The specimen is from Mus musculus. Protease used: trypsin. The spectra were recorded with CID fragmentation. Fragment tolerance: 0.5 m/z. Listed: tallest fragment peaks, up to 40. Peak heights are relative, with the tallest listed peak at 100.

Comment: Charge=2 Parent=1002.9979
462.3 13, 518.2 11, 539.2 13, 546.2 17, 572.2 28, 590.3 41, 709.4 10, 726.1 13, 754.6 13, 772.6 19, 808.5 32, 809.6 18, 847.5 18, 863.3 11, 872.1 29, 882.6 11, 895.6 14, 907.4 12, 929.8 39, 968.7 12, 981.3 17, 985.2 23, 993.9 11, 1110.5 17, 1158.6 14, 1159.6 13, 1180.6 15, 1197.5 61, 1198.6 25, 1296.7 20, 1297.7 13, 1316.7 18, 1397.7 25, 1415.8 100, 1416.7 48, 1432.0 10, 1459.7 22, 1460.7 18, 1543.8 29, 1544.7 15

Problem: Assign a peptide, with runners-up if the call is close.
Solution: FLDGIYVSEK[+6.0201]GTVQQADE - 99%

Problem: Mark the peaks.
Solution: y4 at 462.3, b5 at 546.2, y5-H2O at 572.2, y5 at 590.3, b6 at 709.4, b14++ at 772.6, b7 at 808.5, b7 iso1 at 809.6, y8 at 847.5, b16++ at 872.1, b8 at 895.6, y17++ or b17++ at 929.8, p-H2O++ at 993.9, y10 at 1110.5, b10 at 1158.6, y11-NH3 at 1180.6, y11 at 1197.5, y11 iso1 at 1198.6, y12 at 1296.7, y12 iso1 at 1297.7, b12 at 1316.7, b13-H2O at 1397.7, b13 at 1415.8, b13 iso1 at 1416.7, y13 at 1459.7, y13 iso1 at 1460.7, b14 at 1543.8, b14 iso1 at 1544.7

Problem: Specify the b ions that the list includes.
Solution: b5, b6, b7, b8, b10, b12, b13, b14 and b16.

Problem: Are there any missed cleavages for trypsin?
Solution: No site was missed.